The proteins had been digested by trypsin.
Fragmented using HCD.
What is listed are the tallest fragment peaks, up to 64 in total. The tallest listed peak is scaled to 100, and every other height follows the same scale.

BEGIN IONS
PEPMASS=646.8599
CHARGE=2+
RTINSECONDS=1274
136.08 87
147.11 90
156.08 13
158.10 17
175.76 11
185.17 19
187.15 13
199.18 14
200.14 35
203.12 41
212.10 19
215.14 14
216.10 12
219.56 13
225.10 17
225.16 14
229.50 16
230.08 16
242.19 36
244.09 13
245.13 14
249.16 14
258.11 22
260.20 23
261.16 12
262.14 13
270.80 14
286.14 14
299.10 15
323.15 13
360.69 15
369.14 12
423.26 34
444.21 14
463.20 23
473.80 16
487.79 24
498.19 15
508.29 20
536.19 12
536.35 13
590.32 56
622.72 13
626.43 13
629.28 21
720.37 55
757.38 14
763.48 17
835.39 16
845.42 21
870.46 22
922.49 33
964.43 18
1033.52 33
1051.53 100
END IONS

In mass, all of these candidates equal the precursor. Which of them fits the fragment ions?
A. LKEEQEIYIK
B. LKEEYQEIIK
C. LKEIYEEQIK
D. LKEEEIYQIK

A

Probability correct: 0.99
Peak annotations:
Y immonium	136.08
y(1)+	147.11
b(2)-NH3+	225.16
b(2)+	242.19
EQ internal	258.11
y(2)+	260.20
y(3)+	423.26
y(4)+	536.35
y(9)++	590.32
b(6)+	757.38
b(7)+	870.46
y(7)+	922.49
b(8)+	1033.52
y(8)+	1051.53